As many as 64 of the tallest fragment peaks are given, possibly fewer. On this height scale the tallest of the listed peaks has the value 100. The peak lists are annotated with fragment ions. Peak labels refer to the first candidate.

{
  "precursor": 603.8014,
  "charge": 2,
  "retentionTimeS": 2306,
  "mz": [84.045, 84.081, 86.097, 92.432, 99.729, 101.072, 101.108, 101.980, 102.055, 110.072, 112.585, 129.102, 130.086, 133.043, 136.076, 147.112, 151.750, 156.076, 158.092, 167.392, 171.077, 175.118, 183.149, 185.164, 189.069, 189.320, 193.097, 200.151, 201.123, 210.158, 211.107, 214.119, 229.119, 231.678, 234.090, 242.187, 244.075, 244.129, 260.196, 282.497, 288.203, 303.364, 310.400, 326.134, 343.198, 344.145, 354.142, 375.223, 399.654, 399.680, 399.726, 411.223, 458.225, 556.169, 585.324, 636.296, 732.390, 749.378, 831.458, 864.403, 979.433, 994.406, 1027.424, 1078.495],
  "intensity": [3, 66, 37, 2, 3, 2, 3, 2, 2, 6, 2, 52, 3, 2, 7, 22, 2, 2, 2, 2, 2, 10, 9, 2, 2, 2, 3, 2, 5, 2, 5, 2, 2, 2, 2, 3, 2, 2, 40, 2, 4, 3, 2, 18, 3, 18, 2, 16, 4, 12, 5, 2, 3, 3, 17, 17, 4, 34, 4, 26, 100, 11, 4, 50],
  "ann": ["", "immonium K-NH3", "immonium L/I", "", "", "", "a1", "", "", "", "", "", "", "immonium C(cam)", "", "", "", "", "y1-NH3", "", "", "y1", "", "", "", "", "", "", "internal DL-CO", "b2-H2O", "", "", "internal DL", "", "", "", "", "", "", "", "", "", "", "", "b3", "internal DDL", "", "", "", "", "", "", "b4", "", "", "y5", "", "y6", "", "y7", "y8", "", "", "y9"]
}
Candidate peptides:
1) KVDDLAC(cam)VMR | 99%
Chemical formula: C49H87N15O16S2; Explained intensity: 56%; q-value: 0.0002; Protein match: Putative amidase (A0A3Q0KBP6); Precursor neutral mass: 1205.588 Da

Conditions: The sample under study is from Schistosoma mansoni. Conditions of this sample: material: esophageal fragment of adult worm; time: adult, 45 days after mouse infection. Enzyme used for proteolysis: trypsin. Acquired on Q Exactive HF.